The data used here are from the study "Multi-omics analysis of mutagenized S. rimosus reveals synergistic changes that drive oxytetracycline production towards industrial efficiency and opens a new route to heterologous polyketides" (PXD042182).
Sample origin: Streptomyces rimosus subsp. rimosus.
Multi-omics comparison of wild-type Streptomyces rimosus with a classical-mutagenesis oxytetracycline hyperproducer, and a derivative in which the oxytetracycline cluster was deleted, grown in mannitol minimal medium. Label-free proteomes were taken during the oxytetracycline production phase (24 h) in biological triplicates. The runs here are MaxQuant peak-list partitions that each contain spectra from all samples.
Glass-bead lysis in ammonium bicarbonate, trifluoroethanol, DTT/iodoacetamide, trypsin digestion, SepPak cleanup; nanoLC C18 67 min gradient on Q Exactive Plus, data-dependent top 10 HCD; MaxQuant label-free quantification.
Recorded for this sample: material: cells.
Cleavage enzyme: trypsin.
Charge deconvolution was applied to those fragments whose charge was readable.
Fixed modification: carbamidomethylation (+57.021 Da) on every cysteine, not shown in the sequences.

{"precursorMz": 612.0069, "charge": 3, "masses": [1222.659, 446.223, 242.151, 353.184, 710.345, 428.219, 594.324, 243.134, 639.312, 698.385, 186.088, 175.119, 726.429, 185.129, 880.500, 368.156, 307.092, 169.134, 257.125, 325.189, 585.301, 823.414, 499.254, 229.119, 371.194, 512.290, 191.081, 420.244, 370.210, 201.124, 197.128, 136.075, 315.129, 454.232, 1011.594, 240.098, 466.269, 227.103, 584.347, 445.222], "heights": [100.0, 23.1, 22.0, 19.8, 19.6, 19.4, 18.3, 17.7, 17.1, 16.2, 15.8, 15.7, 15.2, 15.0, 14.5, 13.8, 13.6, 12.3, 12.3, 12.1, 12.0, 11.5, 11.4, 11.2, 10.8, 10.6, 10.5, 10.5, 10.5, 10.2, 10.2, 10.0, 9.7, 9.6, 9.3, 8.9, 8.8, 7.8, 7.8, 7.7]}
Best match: RLADELVTLLAYEATR (fairly high, 90%)
Theoretical neutral mass: 1832.9996 Da | Error: -0.4 ppm | Share of listed intensity explained: 16% | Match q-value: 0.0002 | Neutral mass: 1832.999 Da | Residues the ladder does not order: R1-E5, V7-L9, Y12-T15
Annotation: imm. Y (136.075); y(1)+ (175.119); b(5)+ (585.301); y(5)+ (639.312); b(6)+ (698.385); y(6)+ (710.345); b(9)+ (1011.594)